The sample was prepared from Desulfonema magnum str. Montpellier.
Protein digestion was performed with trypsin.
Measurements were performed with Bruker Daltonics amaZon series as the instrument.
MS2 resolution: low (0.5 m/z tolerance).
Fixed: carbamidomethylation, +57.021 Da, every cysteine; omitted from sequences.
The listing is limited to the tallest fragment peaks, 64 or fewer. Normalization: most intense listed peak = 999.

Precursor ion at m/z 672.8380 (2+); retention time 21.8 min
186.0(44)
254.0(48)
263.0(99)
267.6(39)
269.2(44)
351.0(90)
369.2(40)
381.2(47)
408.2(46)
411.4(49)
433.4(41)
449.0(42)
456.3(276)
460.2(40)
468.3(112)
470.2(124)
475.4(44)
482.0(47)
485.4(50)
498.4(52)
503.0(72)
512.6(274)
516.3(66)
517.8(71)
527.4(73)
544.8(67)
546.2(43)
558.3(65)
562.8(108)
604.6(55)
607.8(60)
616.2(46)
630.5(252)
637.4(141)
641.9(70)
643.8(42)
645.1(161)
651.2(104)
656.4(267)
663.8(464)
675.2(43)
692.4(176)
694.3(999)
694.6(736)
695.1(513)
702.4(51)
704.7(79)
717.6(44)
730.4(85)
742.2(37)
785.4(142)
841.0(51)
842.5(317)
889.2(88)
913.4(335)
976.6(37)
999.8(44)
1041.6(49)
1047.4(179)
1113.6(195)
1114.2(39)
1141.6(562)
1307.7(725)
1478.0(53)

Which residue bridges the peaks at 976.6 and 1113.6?
The gap comes to 137.0. The residue that fits is histidine (H), residue mass 137.1.

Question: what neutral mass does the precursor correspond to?
From (m/z − 1.00728) × 2 we get 1343.661 Da.

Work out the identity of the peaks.
369.2 = y3 +HGR | 456.3 = y4 +S | 785.4 = y7 +ITD | 842.5 = y8 +G | 913.4 = y9 +A | 1041.6 = y10 +Q | 976.6 = b10 | 1113.6 = b11 +H | 562.8 = y11-H2O++ | 485.4 = b5-H2O | 656.4 = b7-NH3 | 475.4 = a5 | 663.8 = parent-H2O++

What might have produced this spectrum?
TTTQAGITDSHGR, 0.99

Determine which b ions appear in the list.
b10 and b11.

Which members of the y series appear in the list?
y3, y4, y7, y8, y9 and y10.

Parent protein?
Metal-binding motif-containing protein (dnm_045570, A0A975GP06), residues 1356 to 1368.

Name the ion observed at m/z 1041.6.
The identity of the m/z 1041.6 peak is y10: the last 10 residues (QAGITDSHGR), charge 1+.